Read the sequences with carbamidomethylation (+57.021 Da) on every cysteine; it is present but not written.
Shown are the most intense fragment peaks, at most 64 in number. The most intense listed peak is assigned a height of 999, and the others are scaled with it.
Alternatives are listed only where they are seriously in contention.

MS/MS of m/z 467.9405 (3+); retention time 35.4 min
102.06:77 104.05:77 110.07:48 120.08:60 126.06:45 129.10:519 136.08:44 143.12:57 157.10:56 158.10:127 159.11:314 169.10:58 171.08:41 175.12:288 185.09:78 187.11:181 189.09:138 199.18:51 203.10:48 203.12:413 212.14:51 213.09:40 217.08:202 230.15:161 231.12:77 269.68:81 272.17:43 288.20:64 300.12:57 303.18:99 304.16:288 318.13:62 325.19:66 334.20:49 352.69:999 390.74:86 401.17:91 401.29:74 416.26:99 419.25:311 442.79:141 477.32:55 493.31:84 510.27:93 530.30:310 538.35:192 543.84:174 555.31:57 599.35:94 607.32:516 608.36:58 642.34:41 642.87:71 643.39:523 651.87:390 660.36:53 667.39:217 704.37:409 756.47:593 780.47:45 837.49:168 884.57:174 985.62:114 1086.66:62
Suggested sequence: VSETTKLLNLQR
Estimated probability: 99%
Other candidates: none found
Modified residues: none
Formula: C60H108N18O20
Calculated mass: 1400.7987 Da
Precursor mass error: +0.7 ppm
Explained intensity: 39%
Bonds covered: 11 of 11
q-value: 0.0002
Protein: Chondroadherin (Chad, O55226)
Neutral mass: 1400.800 Da
Stretches of unproven order: none
Annotation: Imm-E (102.06); a2 (159.11); b2-H2O (169.10); y1 (175.12); b2 (187.11); int(SET-H2O) (300.12); y2 (303.18); int(SET) (318.13); y3 (416.26); y7++ (442.79); y8++ (493.31); y4 (530.30); y9++ (543.84); y10-H2O++ (599.35); y10++ (608.36); y11-H2O++ (642.87); y5 (643.39); y11++ (651.87); y6 (756.47); y7 (884.57); y8 (985.62); y9 (1086.66)
Apparently also in the isolation window: VGIEHLLR/2 at m/z 468.79, with b2 (157.10); y2 (288.20); y3 (401.29); y4 (538.35); y5 (667.39); y6 (780.47); y7 (837.49)

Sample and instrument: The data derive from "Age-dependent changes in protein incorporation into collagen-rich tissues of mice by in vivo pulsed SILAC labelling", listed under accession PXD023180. The material is from Mus musculus. The sample: treatment: pulsed SILAC heavy lysine diet. The protease here was trypsin. Precursor fragmentation: HCD.